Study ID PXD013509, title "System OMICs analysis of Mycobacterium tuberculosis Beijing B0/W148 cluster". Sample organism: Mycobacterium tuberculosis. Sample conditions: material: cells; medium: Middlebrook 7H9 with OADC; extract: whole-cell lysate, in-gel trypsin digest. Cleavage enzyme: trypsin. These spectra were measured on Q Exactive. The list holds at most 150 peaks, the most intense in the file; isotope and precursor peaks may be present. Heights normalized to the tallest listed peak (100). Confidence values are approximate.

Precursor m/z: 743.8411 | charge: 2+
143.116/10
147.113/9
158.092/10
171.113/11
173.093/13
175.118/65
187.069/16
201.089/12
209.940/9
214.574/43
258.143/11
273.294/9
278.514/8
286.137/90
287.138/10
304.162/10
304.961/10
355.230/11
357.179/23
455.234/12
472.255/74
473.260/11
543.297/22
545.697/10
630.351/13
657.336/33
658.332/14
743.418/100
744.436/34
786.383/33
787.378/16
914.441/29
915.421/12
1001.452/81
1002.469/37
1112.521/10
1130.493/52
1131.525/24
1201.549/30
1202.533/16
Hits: {"ADVAESQENAPAER": "99%"}
Modifications: none; Chemical formula: C59H95N19O26; Calculated monoisotopic mass: 1485.6696 Da; Precursor mass error: -1.3 ppm; Intensity explained: 63%; Cleavages seen: 11 of 13; Observed mass: 1485.668 Da; Order not fixed by the main ion series: A1-D2, P11-A12
Fragment assignments: 175.12 -> y1 +R, 304.16 -> y2 +E, 472.26 -> y4 +PA, 543.30 -> y5 +A, 657.34 -> y6 +N, 786.38 -> y7 +E, 914.44 -> y8 +Q, 1001.45 -> y9 +S, 1130.49 -> y10 +E, 1201.55 -> y11 +A, 187.07 -> b2 +AD, 286.14 -> b3 +V, 357.18 -> b4 +A, 158.09 -> y1-17, 455.23 -> y4-17, 1112.52 -> y10-18, 258.14 -> a3, 171.11 -> internal-VA, 173.09 -> internal-AE-28, 201.09 -> internal-AE, 287.14 -> b3 isotope, 473.26 -> y4 isotope